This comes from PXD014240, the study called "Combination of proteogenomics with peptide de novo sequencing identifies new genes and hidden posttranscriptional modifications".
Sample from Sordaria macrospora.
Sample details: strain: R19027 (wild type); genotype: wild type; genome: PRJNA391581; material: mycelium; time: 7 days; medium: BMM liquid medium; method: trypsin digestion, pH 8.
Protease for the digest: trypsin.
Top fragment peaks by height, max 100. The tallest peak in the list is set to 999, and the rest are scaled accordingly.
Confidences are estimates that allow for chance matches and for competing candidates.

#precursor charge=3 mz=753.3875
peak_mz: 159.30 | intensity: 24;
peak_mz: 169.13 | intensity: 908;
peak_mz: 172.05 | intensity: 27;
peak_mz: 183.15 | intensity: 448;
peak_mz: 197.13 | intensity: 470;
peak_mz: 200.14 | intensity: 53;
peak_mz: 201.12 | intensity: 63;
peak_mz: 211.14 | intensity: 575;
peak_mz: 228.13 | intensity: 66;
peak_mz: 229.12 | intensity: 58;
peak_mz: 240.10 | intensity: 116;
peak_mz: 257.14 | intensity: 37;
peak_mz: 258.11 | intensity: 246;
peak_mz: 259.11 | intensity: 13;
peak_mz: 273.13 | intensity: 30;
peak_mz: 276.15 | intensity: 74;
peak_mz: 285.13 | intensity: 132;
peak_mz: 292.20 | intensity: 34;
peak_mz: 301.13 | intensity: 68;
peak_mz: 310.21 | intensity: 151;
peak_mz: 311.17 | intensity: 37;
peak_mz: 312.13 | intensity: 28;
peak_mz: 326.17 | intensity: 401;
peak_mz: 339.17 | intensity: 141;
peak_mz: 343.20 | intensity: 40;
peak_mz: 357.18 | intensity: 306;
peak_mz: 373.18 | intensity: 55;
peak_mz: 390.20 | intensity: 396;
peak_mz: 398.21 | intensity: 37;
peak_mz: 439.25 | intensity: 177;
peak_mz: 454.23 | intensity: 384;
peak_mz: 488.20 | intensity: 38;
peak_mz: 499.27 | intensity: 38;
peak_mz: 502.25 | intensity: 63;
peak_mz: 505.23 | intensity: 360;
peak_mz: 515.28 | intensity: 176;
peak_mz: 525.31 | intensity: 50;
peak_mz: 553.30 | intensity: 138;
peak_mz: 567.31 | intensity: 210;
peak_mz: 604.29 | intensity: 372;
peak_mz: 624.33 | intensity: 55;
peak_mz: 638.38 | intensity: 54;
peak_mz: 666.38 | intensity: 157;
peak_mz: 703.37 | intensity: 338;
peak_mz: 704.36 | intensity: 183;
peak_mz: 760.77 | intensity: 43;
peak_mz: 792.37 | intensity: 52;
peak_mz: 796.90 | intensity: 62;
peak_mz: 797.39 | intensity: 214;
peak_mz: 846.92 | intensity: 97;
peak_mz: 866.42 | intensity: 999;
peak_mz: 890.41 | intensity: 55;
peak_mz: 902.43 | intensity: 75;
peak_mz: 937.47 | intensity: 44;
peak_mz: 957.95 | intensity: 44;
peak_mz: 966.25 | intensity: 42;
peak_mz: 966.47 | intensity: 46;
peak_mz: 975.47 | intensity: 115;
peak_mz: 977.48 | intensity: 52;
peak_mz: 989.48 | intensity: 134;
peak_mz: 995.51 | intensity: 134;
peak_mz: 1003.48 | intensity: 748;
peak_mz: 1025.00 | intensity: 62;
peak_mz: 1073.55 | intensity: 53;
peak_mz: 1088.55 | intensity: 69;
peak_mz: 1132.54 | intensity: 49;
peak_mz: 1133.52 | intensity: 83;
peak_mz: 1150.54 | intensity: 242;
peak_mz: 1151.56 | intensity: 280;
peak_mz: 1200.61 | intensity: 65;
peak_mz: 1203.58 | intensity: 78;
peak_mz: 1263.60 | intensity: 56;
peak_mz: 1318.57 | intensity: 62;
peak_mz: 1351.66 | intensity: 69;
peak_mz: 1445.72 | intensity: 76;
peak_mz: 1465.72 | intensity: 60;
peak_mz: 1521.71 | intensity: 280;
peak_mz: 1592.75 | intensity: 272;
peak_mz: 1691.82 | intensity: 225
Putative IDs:
1. LPVEQVAGNSLFHYVVDNEK (0.99)
Molecular formula: C102H156N26O32; Monoisotopic mass: 2257.1379 Da; Backbone bonds with an ion: 15 of 19; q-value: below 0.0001; Protein: Structural maintenance of chromosomes protein (SMACR_01999, A0A8S8ZS30); Protein positions: 541-560; Organism: Sordaria macrospora; Precursor neutral mass: 2257.141 Da; Order not fixed by the main ion series: L1-P2, G8-S10, E19-K20
Peak labels: 866.42 (y7), 169.13 (int(PV-28)), 1003.48 (y8), 211.14 (b2), 197.13 (int(PV)), 183.15 (a2), 326.17 (int(PVE)), 390.20 (y3), 454.23 (int(PVEQ)), 604.29 (y5), 505.23 (y4), 703.37 (y6), 357.18 (int(VEQ)), 1521.71 (y13), 1592.75 (y14), 258.11 (int(EQ)), 1150.54 (y9), 1691.82 (y15), 567.31 (b5), 439.25 (b4), 666.38 (b6), 310.21 (b3), 339.17 (int(VEQ-18)), 553.30 (int(PVEQV)), 995.51 (b10), 285.13 (int(FH)), 240.10 (int(EQ-18)), 1133.52 (y9-17), 276.15 (y2), 301.13 (int(HY)), 228.13 (int(QV)), 201.12 (int(SL)), 502.25 (y8(2+)), 796.90 (y14(2+)), 229.12 (int(VE)), 373.18 (y3-17), 624.33 (int(PVEQVA)), 638.38 (a6), 200.14 (int(QV-28)), 1132.54 (y9-18), 966.47 (y17-17(2+)), 488.20 (y4-17), 398.21 (int(LFH)), 257.14 (int(FH-28)), 292.20 (b3-18), 273.13 (int(HY-28))